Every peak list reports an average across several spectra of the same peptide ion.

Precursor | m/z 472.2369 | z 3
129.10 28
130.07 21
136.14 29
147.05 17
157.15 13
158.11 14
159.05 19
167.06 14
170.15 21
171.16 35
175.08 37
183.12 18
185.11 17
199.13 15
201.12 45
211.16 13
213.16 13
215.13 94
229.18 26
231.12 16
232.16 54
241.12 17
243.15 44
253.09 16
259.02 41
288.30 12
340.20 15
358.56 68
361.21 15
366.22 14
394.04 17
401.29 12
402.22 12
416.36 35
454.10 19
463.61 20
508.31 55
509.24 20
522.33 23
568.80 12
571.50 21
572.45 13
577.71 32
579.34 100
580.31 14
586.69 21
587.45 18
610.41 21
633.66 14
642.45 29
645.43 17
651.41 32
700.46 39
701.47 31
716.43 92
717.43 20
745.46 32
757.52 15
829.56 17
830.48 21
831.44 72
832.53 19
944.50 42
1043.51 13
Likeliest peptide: IEEVLDHAFEGR
Match probability: 99%
Competing matches: -
Modified residues: none
Formula: C62H95N17O21
Calculated mass: 1413.6888 Da
Share of listed intensity explained: 52%
Order not shown by the fragments: none
What each peak is: 579.34 (y5), 215.13 (a2), 716.43 (y6), 831.44 (y7), 358.56 (y6^2), 508.31 (y4), 232.16 (y2), 243.15 (b2), 944.50 (y8), 175.08 (y1), 416.36 (y7^2), 651.41 (y11^2), 642.45 (y11-H2O^2), 522.33 (y9^2), 586.69 (y10^2), 509.24 (y4 M+1), 717.43 (y6 M+1), 832.53 (y7 M+1), 361.21 (y3), 158.11 (y1-NH3), 580.31 (y5 M+1), 1043.51 (y9), 157.15 (y1-H2O)

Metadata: The origin of the sample is Zea mays. Fragmentation | HCD. Expect fragment mass errors of up to 0.5 m/z.